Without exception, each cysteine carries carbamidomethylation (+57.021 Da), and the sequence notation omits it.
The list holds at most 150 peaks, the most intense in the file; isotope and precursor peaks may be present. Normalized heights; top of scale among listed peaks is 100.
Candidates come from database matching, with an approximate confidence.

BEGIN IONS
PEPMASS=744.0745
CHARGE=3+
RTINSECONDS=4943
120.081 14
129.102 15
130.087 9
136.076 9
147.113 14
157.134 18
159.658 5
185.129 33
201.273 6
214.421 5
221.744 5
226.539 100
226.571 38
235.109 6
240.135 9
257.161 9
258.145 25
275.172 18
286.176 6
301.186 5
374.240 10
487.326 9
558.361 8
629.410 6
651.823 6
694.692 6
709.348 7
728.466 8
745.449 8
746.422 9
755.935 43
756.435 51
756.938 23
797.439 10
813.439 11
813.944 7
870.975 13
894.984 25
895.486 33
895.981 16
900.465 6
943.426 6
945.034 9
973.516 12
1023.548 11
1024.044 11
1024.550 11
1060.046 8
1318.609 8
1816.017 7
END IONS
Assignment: LATGVYDPARTDEIVAALVQK
How sure: 0.99
Modifications: none
Elemental formula: C99H164N26O32
Calculated monoisotopic mass: 2229.2005 Da
Precursor error: +0.5 ppm
Intensity explained: 58%
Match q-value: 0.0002
From protein: Urease (DAEQUDRAFT_722232, A0A165T9H9)
Precursor neutral mass: 2229.202 Da
Annotation: y14^2+i 756.435; y14^2 755.935; b2 185.129; y16^2+i 895.486; y2-NH3 258.145; y16^2 894.984; y14^2+2i 756.938; a2 157.134; y2 275.172; y16^2+2i 895.981; y1-H2O 129.102; y1 147.113; y19^2 1023.548; y19^2+2i 1024.550; y15^2 813.439; y19^2+i 1024.044; y3 374.240; y1-NH3 130.087; y2-H2O 257.161; y4 487.326; Imm-Y 136.076; y5 558.361; y7 728.466; y15^2+i 813.944; b3 286.176

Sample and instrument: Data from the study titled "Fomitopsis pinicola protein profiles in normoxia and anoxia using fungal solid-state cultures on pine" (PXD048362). Sample source (organism): Fomitopsis pinicola. Cleavage enzyme: trypsin. Measured on Orbitrap Exploris 480.